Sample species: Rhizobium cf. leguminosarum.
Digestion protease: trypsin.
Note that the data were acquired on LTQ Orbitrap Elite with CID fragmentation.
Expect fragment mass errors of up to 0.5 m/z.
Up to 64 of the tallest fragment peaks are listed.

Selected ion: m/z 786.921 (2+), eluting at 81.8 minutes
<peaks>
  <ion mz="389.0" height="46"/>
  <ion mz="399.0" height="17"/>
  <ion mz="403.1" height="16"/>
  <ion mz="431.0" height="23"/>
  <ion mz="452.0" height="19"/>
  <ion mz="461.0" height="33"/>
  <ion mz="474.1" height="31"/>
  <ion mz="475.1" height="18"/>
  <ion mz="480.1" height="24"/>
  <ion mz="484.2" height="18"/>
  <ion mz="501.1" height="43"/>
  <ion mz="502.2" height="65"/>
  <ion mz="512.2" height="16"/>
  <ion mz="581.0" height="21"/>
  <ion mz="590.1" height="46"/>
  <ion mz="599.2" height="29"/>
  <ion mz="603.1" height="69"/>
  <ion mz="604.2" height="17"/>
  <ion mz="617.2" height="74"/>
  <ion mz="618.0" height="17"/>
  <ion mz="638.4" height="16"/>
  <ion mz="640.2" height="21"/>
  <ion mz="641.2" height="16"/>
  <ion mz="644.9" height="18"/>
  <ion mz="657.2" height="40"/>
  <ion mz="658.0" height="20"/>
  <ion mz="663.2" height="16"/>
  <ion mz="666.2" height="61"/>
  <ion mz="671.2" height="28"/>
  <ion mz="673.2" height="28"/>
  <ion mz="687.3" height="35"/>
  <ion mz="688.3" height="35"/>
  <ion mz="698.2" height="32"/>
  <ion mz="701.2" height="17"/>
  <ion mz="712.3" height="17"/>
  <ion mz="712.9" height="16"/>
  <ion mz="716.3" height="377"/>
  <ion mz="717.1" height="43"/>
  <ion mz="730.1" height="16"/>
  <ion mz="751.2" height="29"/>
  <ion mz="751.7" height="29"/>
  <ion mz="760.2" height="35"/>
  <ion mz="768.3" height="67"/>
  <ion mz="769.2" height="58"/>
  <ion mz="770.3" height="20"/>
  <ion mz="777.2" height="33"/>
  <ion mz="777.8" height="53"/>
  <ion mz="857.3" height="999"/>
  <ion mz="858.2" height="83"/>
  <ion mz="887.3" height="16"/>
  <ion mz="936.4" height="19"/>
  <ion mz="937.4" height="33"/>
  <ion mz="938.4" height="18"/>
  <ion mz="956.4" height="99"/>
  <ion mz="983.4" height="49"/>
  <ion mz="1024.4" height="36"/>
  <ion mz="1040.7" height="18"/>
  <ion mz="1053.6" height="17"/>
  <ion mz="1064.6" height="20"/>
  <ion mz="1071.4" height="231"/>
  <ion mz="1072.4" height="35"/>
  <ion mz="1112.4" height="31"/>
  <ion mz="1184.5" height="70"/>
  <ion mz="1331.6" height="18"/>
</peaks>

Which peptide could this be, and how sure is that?
#1 AAVFIDVPGLETNAR, 99%

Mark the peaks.
| m/z | ion |
|---|---|
| 461.0 | y(4)+ |
| 590.1 | y(5)+ |
| 760.2 | y(7)+ |
| 857.3 | y(8)+ |
| 956.4 | y(9)+ |
| 1071.4 | y(10)+ |
| 1184.5 | y(11)+ |
| 666.2 | y(12)++ |
| 389.0 | b(4)+ |
| 502.2 | b(5)+ |
| 617.2 | b(6)+ |
| 716.3 | b(7)+ |
| 983.4 | b(10)+ |
| 1112.4 | b(11)+ |
| 599.2 | b(6)-H2O+ |
| 698.2 | b(7)-H2O+ |
| 474.1 | a(5)+ |
| 777.8 | parent-H2O++ |
| 618.0 | b(6)+ isotope |
| 717.1 | b(7)+ isotope |
| 858.2 | y(8)+ isotope |
| 1072.4 | y(10)+ isotope |

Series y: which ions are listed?
y4, y5, y7, y8, y9, y10, y11 and y12.